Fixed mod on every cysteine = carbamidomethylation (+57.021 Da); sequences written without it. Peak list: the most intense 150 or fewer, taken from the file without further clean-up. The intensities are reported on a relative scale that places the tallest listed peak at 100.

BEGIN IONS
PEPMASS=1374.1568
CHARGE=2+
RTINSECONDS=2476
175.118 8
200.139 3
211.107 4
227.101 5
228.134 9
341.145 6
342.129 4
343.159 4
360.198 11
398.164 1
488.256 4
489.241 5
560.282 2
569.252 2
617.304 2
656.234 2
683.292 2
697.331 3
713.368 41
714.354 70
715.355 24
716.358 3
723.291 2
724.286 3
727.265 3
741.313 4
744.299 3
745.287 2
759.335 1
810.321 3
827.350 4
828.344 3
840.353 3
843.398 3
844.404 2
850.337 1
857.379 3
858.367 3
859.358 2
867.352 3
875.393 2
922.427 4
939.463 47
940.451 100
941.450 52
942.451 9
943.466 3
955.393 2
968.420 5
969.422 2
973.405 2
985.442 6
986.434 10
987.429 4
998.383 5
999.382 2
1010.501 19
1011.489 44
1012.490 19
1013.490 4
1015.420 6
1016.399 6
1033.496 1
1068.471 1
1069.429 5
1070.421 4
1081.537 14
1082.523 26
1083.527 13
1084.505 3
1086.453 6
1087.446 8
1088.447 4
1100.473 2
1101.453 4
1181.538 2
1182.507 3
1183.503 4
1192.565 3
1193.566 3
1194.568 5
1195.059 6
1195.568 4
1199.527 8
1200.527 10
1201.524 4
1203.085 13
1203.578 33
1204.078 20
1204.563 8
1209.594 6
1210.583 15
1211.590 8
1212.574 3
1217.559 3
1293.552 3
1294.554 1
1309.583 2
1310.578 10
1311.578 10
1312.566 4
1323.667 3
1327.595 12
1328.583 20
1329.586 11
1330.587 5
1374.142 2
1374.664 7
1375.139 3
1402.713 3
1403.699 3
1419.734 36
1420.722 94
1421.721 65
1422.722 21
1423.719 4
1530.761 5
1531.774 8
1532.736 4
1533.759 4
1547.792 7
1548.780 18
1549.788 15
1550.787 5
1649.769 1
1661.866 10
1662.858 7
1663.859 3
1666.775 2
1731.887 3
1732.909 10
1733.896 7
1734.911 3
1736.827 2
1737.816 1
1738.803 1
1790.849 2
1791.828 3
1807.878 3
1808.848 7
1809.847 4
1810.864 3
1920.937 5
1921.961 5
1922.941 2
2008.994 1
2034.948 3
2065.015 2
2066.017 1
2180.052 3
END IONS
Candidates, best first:
- NLDPENGSGMALQPLQAAPEPGAQ(+0.98)GQR: 95%
Formula: C114H183N35O42S | Calculated monoisotopic mass: 2746.2981 Da | Precursor mass error: +0.4 ppm | Cleavages seen: 21 of 26 | Protein match: Zinc transporter ZIP5 (SLC39A5, Q6ZMH5) | Location: 329-355 | Measured neutral mass: 2746.299 Da
Annotation:
175.118 → y1
360.198 → y3
489.241 → y4
560.282 → y5
617.304 → y6
714.354 → y7
843.398 → y8
940.451 → y9
1011.489 → y10
1082.523 → y11
1210.583 → y12
1323.667 → y13
1420.722 → y14
1548.780 → y15
1661.866 → y16
1732.909 → y17
1920.937 → y19
2065.015 → y21
1203.085 → y24++
228.134 → b2
343.159 → b3
569.252 → b5
683.292 → b6
827.350 → b8
1015.420 → b10
1086.453 → b11
1199.527 → b12
1327.595 → b13
1736.827 → b17
1807.878 → b18
697.331 → y7-NH3
922.427 → y9-H2O
1192.565 → y12-H2O
1193.566 → y12-NH3
1402.713 → y14-H2O
1403.699 → y14-NH3
1530.761 → y15-H2O
1531.774 → y15-NH3
1081.537 → y22-NH3++
1194.568 → y24-NH3++
211.107 → b2-NH3
723.291 → b7-NH3
810.321 → b8-NH3
867.352 → b9-NH3
998.383 → b10-NH3
1069.429 → b11-NH3
1181.538 → b12-H2O
1182.507 → b12-NH3
1309.583 → b13-H2O
1310.578 → b13-NH3
1790.849 → b18-NH3
200.139 → a2
227.101 → internal PE
341.145 → internal PEN
342.129 → internal DPE
715.355 → y7 13C
716.358 → y7 13C2
844.404 → y8 13C
941.450 → y9 13C
942.451 → y9 13C2
999.382 → b10-NH3 13C
1012.490 → y10 13C
1013.490 → y10 13C2
1083.527 → y11 13C
1183.503 → b12-NH3 13C
1200.527 → b12 13C
1201.524 → b12 13C2
1203.578 → y24++ 13C
1204.078 → y24++ 13C2
1211.590 → y12 13C
1311.578 → b13-NH3 13C
1421.721 → y14 13C
1422.722 → y14 13C2
1423.719 → y14 13C3
1549.788 → y15 13C
1550.787 → y15 13C2
1662.858 → y16 13C
1663.859 → y16 13C2
1737.816 → b17 13C
2066.017 → y21 13C

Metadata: Organism: Homo sapiens. Cleavage enzyme: trypsin. Fragmentation mode: HCD.